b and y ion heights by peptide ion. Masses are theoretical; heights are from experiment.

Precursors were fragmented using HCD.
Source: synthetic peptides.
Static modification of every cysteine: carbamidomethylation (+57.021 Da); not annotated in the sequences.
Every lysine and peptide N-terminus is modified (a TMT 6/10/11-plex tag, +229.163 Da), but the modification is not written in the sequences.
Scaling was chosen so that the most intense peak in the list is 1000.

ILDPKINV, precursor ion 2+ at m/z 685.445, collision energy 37
```text
343.254(280) "b_1"
456.338(130) "b_2"
513.342(160) "b_5++"
569.884(110) "b_6++"
571.365(1000) "b_3"
626.905(130) "b_7++"
702.471(30) "y_4"
799.524(870) "y_5"
914.551(70) "y_6"
1027.635(90) "y_7"
```

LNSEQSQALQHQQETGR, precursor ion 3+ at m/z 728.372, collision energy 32
```text
175.119(100) "y_1"
232.140(110) "y_2"
333.188(310) "y_3"
343.254(90) "b_1"
428.207(630) "y_7++"
457.297(130) "b_2"
462.231(170) "y_4"
492.236(80) "y_8++"
548.778(200) "y_9++"
584.297(190) "y_10++"
590.289(420) "y_5"
648.326(40) "y_11++"
673.372(540) "b_4"
691.842(100) "y_12++"
718.348(710) "y_6"
733.383(200) "b_11++"
755.871(40) "y_13++"
797.413(250) "b_12++"
801.430(470) "b_5"
820.393(30) "y_14++"
855.407(1000) "y_7"
861.442(120) "b_13++"
863.909(30) "y_15++"
888.462(230) "b_6"
920.930(70) "y_16++"
925.963(180) "b_14++"
976.487(30) "b_15++"
983.465(550) "y_8"
1004.998(50) "b_16++"
1016.521(230) "b_7"
1087.558(400) "b_8"
1096.549(280) "y_9"
1167.587(190) "y_10"
1200.642(220) "b_9"
1295.645(40) "y_11"
1328.701(200) "b_10"
1382.677(50) "y_12"
```

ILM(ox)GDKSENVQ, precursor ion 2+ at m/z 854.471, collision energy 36
```text
147.076(92) "y_1"
246.145(34) "y_2"
343.254(1000) "b_1"
456.338(471) "b_2"
566.844(57) "b_6++"
603.374(92) "b_3"
674.881(115) "b_8++"
731.902(356) "b_9++"
775.422(126) "b_5"
781.437(172) "b_10++"
933.520(391) "y_6"
1048.547(34) "y_7"
1105.569(172) "y_8"
1252.604(34) "y_9"
1365.688(57) "y_10"
```

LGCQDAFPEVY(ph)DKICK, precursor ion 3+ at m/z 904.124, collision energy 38
```text
343.254(460) "b_1"
376.276(640) "y_1"
400.276(150) "b_2"
503.828(1000) "y_4++"
536.306(410) "y_2"
560.306(220) "b_3"
561.341(90) "y_5++"
649.390(230) "y_3"
682.856(90) "y_6++"
688.365(100) "b_4"
732.390(170) "y_7++"
803.392(920) "b_5"
845.438(510) "y_9++"
874.429(490) "b_6"
918.972(60) "y_10++"
954.491(130) "y_11++"
1006.648(150) "y_4"
1012.004(30) "y_12++"
1021.497(580) "b_7"
1031.491(50) "b_13++"
1088.034(40) "b_14++"
1121.675(40) "y_5"
1184.560(30) "y_15++"
1247.593(130) "b_9"
1346.661(60) "b_10"
1364.705(40) "y_6"
1689.869(60) "y_9"
1704.718(50) "b_12"
```

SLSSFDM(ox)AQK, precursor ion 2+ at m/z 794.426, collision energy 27
```text
317.202(330) "b_1"
376.276(510) "y_1"
430.286(440) "b_2"
504.334(190) "y_2"
517.318(300) "b_3"
575.371(170) "y_3"
604.350(180) "b_4"
722.407(620) "y_4"
751.419(170) "b_5"
837.434(140) "y_5"
866.446(1000) "b_6"
984.502(110) "y_6"
1013.481(50) "b_7"
1071.534(90) "y_7"
1084.518(80) "b_8"
1158.566(160) "y_8"
1212.577(120) "b_9"
1271.650(70) "y_9"
```

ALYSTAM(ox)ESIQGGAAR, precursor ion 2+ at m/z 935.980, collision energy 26
```text
175.119(368) "y_1"
246.156(105) "y_2"
301.207(658) "b_1"
374.215(53) "y_4"
414.291(1000) "b_2"
431.236(211) "y_5"
559.295(158) "y_6"
577.355(763) "b_3"
664.387(290) "b_4"
672.379(105) "y_7"
759.411(474) "y_8"
765.434(263) "b_5"
836.472(237) "b_6"
888.453(184) "y_9"
983.507(105) "b_7"
1035.489(184) "y_10"
1106.526(263) "y_11"
1112.550(237) "b_8"
1199.582(105) "b_9"
1207.574(237) "y_12"
1294.606(500) "y_13"
1440.724(158) "b_11"
1457.669(395) "y_14"
1570.753(290) "y_15"
1696.841(79) "b_15"
```

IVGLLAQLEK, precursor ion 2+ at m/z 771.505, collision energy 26
```text
343.254(1000) "b_1"
376.276(660) "y_1"
442.323(740) "b_2"
499.344(220) "b_3"
505.318(400) "y_2"
600.382(60) "y_9++"
612.428(510) "b_4"
618.402(320) "y_3"
725.512(550) "b_5"
746.461(310) "y_4"
796.549(270) "b_6"
817.498(520) "y_5"
924.608(160) "b_7"
930.582(240) "y_6"
1037.692(120) "b_8"
1043.666(70) "y_7"
1100.688(280) "y_8"
1166.735(150) "b_9"
1199.756(340) "y_9"
```